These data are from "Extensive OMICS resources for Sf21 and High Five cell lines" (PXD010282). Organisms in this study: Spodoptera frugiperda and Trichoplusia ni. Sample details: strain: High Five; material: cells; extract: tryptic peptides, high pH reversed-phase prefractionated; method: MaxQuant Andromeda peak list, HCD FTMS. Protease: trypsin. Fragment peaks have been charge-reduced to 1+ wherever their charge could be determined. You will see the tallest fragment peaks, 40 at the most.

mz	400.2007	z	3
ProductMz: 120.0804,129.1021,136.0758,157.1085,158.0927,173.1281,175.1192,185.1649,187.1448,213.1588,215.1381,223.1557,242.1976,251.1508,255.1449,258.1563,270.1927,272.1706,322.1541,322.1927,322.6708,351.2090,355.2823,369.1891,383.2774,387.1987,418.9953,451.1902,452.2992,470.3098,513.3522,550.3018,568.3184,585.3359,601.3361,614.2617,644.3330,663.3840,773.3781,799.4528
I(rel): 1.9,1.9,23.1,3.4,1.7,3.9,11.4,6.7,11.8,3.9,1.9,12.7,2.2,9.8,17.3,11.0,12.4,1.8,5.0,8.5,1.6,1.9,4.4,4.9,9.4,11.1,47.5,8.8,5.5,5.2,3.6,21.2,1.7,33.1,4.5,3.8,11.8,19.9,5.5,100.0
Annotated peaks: 175.1192: y1, 322.1541: y2, 614.2617: y4, 270.1927: b2, 383.2774: b3, 470.3098: b4, 585.3359: b5, 157.1085: y1-H2O, 158.0927: y1-NH3, 258.1563: y2-CH4SO, 387.1987: y3-CH4SO, 452.2992: b4-H2O, 242.1976: a2, 355.2823: a3, 136.0758: immonium Y
First choice: RLLSDYEM[Oxidation]R
P(correct): 99%
Modifications: oxidation on M8 | Chemical formula: C50H83N15O17S | Intensity explained: 31% | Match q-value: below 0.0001 | Protein: CCR4-NOT transcription complex subunit 1 (LOC113504324, A0A7E5WNX7) | Position in protein: 1518-1526 | Stretches of unproven order: R1-L2, Y6-E7